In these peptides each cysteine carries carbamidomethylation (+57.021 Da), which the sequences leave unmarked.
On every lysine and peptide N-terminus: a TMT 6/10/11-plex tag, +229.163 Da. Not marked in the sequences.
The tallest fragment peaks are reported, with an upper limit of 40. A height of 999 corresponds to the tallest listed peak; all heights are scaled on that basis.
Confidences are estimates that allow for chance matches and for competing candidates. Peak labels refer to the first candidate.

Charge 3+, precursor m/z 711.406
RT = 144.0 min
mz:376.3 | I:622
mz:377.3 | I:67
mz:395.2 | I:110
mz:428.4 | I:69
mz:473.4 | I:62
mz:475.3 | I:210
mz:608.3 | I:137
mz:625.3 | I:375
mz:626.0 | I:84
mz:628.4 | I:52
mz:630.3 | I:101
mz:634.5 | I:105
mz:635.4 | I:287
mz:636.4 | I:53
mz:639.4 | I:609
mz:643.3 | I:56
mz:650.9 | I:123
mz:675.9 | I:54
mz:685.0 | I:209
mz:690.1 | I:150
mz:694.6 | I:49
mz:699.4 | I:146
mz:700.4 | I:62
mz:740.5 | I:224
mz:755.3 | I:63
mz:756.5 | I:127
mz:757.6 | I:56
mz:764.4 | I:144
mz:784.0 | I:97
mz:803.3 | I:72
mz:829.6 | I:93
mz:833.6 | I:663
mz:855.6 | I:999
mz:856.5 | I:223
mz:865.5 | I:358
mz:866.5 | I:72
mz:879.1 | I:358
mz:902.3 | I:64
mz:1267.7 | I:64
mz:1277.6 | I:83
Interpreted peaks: 376.3 is y1; 377.3 is y1 isotope; 428.4 is b7²⁺; 475.3 is y2; 625.3 is b11-H2O²⁺; 628.4 is b4; 630.3 is y9-H2O²⁺; 634.5 is b11²⁺; 635.4 is y3; 636.4 is y3 isotope; 639.4 is y9²⁺; 675.9 is b12-H2O²⁺; 685.0 is b12²⁺; 699.4 is b5; 700.4 is b5 isotope; 740.5 is b13-H2O²⁺; 756.5 is b6; 757.6 is b6 isotope; 764.4 is y4; 829.6 is b14²⁺; 855.6 is b7; 856.5 is b7 isotope; 865.5 is y5; 866.5 is y5 isotope; 879.1 is b15²⁺; 1267.7 is b11; 1277.6 is y9
Rank 1: AITIAGVPQ(+0.98)SVTECVK (good)
Molecular formula: C88[13C]8H164N20[15N]2O29S
Monoisotopic mass: 2131.1964 Da
Bond coverage: 9 of 15
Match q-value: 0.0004
Species: Homo sapiens

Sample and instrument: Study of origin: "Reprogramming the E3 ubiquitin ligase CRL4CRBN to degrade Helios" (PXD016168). Sample organism: Homo sapiens. Experimental condition: run type: fraction series; strain: Jurkat; material: cells; health: T-cell acute lymphoblastic leukemia cell line; time: 4 hours; tmt channels: vehicle (DMSO) x3, ALV1 1 µM, ALV2 1 µM; fraction: 4. Enzymatic digestion was performed using trypsin. The mass spectrometer used was Orbitrap Fusion Lumos, with CID as the fragmentation method. The fragment scans are low resolution (about ±0.5 m/z).